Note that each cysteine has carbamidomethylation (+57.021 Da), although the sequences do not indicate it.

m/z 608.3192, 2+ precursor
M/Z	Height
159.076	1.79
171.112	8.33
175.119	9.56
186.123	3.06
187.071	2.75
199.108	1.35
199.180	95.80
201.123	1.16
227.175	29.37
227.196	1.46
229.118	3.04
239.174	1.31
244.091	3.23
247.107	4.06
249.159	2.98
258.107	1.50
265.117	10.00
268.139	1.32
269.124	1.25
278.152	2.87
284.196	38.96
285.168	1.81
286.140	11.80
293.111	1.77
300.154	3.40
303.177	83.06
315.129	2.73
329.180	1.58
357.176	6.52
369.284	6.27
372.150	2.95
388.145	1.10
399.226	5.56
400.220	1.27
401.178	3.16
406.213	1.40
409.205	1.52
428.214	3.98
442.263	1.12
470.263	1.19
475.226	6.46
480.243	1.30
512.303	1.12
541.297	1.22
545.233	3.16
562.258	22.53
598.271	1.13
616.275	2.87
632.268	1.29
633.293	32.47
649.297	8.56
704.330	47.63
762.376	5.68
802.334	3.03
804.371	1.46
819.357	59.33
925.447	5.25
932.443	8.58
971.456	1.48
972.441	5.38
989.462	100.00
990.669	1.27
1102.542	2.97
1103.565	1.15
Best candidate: LIGLDAASGDQR - almost certain, 99%
Molecular formula: C50H86N16O19
Calculated monoisotopic mass: 1214.6255 Da
Precursor error: -1.4 ppm
Explained intensity: 87%
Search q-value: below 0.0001
Taxon: Pseudomonas aeruginosa
Stretches of unproven order: G9-D10
Fragment matches:
mz,ion
159.076,int AS
171.112,int IG
175.119,y1
187.071,int DA
199.180,a2
201.123,int LD-CO
227.175,b2
229.118,int LD
244.091,int DQ
258.107,int DAA
284.196,b3
285.168,y2-H2O
286.140,int GLD
300.154,int LDA
303.177,y2
357.176,int GLDA
388.145,int SGDQ
399.226,int IGLD
401.178,y3-NH3
475.226,y4
512.303,b5
545.233,y5-NH3
562.258,y5
633.293,y6
704.330,y7
802.334,y8-NH3
819.357,y8
932.443,y9
971.456,y10-H2O
972.441,y10-NH3
989.462,y10
1102.542,y11

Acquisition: Sample: Pseudomonas aeruginosa PAO1. Sample conditions: material: cells; medium: M9 minimal medium; time: 16 h (mid-log phase). The proteins had been digested by trypsin. The peptides were measured on Q Exactive.